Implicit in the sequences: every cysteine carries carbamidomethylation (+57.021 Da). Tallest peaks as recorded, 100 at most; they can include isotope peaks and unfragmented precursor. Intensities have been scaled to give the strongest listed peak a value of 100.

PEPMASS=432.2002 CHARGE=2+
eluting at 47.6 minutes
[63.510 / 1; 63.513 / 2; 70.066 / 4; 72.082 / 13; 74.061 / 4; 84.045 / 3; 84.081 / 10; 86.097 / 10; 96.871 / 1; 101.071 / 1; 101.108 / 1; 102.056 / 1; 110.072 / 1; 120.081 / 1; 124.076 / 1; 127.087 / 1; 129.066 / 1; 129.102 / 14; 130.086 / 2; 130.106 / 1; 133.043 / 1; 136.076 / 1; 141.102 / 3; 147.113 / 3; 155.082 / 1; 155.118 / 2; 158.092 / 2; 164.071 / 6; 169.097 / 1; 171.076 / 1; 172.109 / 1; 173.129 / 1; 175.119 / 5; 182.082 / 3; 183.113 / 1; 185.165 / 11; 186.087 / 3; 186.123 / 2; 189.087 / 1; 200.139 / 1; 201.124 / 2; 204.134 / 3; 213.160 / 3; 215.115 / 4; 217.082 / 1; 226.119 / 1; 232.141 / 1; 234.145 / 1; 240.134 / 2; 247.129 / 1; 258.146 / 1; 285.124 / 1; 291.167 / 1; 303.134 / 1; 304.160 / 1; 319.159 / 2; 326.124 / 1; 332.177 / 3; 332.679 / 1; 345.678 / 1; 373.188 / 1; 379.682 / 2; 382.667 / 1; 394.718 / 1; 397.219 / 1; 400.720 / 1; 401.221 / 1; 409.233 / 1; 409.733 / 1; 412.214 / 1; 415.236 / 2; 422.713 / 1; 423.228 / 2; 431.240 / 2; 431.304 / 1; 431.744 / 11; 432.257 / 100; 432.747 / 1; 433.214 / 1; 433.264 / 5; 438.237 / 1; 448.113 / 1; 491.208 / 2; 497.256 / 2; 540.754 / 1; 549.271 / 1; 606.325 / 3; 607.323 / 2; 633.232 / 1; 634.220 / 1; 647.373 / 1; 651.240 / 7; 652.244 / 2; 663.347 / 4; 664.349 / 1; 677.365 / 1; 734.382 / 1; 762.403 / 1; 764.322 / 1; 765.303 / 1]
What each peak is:
- y1 +K, 147.113
- y2 +G, 204.134
- y3 +N[+0.9840], 319.159
- y5 +GD, 491.208
- y6 +C, 651.240
- y6++, 326.124
- y7 +L, 764.322
- y7++, 382.667
- b2 +VL, 213.160
- b3 +C, 373.188
- y1-H2O, 129.102
- y1-NH3, 130.086
- y2-H2O, 186.123
- y6-H2O, 633.232
- y6-NH3, 634.220
- a2, 185.165
- int CGDN[+0.9840], 448.113
- immonium V, 72.082
- immonium K-NH3, 84.081
- immonium L/I, 86.097
- immonium K, 101.108
- immonium C(cam), 133.043
- y1-H2O 13C, 130.106
- y6 13C, 652.244
Putative IDs:
1. VLCGDN[+0.9840]GK: secure
Modified residues: deamidation on N6; Formula: C34H58N10O14S; Matched intensity: 29%; Order taken from the database: G4-D5

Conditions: Experimental condition: organism: Synechococcus; treatment: cyanophage infection. Peptides were produced with trypsin as the protease. Fragmentation: HCD; instrument: Q Exactive.